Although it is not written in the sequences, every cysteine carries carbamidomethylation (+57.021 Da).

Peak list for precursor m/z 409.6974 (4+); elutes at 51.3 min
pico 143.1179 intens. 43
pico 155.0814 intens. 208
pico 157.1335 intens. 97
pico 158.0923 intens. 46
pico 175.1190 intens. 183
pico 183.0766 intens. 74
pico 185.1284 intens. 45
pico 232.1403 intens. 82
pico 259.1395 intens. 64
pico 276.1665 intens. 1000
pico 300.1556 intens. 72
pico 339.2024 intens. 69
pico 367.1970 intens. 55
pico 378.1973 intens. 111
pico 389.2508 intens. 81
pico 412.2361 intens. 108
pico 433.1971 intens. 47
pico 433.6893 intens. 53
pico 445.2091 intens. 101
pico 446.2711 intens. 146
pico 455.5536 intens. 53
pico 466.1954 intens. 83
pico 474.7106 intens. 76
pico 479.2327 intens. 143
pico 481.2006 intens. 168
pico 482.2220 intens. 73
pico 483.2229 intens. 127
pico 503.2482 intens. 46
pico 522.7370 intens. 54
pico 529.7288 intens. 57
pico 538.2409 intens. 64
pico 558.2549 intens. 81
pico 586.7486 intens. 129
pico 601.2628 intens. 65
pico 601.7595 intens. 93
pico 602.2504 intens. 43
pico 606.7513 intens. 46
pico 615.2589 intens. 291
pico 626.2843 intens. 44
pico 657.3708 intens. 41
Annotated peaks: internal AL-CO (157.13), y1-NH3 (158.09), y1 (175.12), b2-H2O (183.08), internal AL (185.13), y2-NH3 (259.14), y2 (276.17), internal ALD (300.16), b4-H2O (367.20), y3 (389.25), y4 (446.27), b5-H2O (482.22), y11++ (626.28), y6 (657.37)
Potential peptides: {"EAALDIVNDPNGITR with a calcium ion in place of two protons (+37.947 Da); the site is not settled": 0.40}
Precursor neutral mass: 1634.760 Da

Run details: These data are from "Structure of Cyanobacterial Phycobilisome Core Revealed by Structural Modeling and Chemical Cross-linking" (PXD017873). Species: Synechocystis sp. PCC 6803 substr. GT-S. Recorded for this sample: treatment: BS3 chemical cross-linking. The digesting enzyme was trypsin. Spectrometer: Q Exactive HF.